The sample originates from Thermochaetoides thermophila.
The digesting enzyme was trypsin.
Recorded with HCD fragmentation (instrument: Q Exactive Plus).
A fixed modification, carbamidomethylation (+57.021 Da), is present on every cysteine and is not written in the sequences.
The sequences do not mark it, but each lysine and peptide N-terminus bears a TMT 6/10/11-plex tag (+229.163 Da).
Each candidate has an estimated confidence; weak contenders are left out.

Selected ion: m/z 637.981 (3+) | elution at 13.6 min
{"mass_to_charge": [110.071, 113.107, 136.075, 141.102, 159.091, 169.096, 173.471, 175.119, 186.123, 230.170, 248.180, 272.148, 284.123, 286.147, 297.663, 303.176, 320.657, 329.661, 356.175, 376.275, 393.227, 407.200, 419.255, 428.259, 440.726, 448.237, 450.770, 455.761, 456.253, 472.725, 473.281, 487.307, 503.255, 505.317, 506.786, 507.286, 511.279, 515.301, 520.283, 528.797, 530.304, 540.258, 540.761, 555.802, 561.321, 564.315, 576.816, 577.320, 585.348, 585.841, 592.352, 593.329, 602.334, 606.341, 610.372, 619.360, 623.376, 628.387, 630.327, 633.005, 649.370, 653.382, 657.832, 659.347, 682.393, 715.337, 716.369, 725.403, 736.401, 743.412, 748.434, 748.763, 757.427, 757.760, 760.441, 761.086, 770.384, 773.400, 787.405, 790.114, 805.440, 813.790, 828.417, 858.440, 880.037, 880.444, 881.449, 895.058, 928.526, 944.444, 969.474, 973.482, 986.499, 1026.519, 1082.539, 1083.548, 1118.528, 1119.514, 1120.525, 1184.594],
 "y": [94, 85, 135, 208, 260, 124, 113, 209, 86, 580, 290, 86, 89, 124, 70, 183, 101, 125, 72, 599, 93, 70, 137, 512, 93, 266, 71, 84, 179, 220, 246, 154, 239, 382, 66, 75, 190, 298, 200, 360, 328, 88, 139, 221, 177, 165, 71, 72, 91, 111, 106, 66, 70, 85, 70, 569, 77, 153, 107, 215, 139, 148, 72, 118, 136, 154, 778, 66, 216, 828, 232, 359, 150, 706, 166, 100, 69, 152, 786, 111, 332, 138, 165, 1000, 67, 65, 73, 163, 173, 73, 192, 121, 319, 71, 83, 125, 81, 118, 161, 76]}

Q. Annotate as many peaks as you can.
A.
immonium H: 110.071
immonium Y: 136.075
immonium W: 159.091
whole tag: 230.170
b3 2+: 286.147
b4-H2O 2+: 320.657
b4 2+: 329.661
b5-H2O 2+: 356.175
y1: 376.275
b8 2+: 472.725
y2-H2O: 487.307
y2: 505.317
b3-CH4SO: 507.286
y3-NH3: 602.334
y3: 619.360
y4: 805.440
b8-CH4SO: 880.444
b8-CH4SO M+1: 881.449
b8: 944.444
y7: 1082.539

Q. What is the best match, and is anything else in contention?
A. GM[Oxidation]HSATGGYWNEK, highly likely

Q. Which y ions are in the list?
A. y1, y2, y3, y4 and y7.

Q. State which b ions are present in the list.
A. b3, b4 and b8.

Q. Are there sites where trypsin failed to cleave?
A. No missed sites.

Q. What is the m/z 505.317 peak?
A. The identity of the m/z 505.317 peak is y2: the last 2 residues (EK), charge 1+.